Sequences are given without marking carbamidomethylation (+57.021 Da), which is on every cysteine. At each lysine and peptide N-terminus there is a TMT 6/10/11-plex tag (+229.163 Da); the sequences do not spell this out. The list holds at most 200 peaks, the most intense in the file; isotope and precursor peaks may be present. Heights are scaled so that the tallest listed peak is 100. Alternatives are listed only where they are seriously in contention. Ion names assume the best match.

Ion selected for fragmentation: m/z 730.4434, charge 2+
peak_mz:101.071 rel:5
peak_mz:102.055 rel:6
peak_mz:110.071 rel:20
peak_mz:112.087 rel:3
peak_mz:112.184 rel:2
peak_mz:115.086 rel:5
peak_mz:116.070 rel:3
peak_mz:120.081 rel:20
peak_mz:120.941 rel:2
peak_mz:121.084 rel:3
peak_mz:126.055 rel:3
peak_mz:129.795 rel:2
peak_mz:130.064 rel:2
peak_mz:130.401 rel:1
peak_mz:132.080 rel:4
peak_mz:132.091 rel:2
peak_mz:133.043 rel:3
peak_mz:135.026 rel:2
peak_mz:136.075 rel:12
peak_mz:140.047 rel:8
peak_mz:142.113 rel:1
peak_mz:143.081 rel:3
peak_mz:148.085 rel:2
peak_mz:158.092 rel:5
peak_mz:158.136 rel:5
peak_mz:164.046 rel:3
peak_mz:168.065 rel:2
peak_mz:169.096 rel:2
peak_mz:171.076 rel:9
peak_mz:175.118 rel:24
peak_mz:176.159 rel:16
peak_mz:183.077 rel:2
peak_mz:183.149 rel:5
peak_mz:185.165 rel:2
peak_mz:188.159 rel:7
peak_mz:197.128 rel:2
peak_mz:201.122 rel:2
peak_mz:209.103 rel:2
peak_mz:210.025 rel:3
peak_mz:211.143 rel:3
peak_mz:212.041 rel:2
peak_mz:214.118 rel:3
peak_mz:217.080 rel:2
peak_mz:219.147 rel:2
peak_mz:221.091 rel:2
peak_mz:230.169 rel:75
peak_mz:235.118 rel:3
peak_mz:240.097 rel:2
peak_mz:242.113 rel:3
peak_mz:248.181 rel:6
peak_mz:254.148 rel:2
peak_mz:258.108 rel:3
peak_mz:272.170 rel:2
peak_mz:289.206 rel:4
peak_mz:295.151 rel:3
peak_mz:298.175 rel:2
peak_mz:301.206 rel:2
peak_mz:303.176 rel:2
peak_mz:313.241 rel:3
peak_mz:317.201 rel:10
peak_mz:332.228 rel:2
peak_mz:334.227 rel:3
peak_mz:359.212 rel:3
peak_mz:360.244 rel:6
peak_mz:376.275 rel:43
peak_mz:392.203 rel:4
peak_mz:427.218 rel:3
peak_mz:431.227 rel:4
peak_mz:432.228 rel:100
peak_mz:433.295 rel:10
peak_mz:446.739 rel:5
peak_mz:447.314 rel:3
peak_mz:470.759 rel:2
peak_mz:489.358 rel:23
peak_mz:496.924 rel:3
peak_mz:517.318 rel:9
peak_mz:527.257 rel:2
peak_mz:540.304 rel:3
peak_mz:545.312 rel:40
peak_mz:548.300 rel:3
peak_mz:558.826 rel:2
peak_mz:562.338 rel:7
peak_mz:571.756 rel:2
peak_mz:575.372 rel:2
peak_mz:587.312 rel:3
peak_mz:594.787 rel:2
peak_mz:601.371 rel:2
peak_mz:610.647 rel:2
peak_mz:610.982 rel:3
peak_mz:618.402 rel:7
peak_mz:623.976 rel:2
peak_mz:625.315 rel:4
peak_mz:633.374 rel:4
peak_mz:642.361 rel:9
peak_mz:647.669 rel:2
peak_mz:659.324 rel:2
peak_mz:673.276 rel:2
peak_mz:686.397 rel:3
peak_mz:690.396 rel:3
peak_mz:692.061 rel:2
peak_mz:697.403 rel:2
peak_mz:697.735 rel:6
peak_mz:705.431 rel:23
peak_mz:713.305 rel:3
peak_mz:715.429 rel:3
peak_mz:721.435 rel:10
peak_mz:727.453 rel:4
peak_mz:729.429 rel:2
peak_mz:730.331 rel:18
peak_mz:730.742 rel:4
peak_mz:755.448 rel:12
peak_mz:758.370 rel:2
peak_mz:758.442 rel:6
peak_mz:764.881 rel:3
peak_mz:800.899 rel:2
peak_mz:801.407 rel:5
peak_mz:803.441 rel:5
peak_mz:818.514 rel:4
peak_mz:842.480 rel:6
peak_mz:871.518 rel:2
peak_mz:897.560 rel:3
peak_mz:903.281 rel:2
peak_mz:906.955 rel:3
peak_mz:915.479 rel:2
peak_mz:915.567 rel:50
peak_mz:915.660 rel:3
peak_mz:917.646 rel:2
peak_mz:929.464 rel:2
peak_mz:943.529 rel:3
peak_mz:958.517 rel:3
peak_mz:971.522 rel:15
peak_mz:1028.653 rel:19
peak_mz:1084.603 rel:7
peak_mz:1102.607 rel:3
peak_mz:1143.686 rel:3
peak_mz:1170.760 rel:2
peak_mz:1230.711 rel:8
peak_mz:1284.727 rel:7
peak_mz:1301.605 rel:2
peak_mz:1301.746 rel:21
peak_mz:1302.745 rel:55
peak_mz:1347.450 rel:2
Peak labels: 432.228 = b2 | 230.169 = tag ion | 915.567 = y6 | 376.275 = y1 | 545.312 = b3 | 489.358 = y2 | 705.431 = y4 | 1028.653 = y7 | 971.522 = b7 | 755.448 = b5 | 721.435 = precursor-H2O++ | 317.201 = b1 | 517.318 = a3 | 642.361 = b4 | 618.402 = y3 | 1084.603 = b8 | 842.480 = b6 | 102.055 = imm. E | 183.149 = internal LP-CO | 818.514 = y5 | 727.453 = a5 | 289.206 = a1 | 1143.686 = y8 | 427.218 = internal PISE | 211.143 = internal LP | 540.304 = internal PISEL | 943.529 = a7 | 897.560 = y6-H2O | 298.175 = internal PIS | 601.371 = y3-NH3 | 201.122 = internal IS | 217.080 = internal SE
Peptide call: SDLPISELK (confidence 0.99)
Mods: only the fixed ones; Matched intensity: 50%; Protein match: Death domain-containing protein (NEMVEDRAFT_v1g246634, A7SPQ9)

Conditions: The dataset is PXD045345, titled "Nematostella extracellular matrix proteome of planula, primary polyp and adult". Origin (species): Nematostella vectensis. Digestion was done with trypsin. For these measurements the instrument was Q Exactive.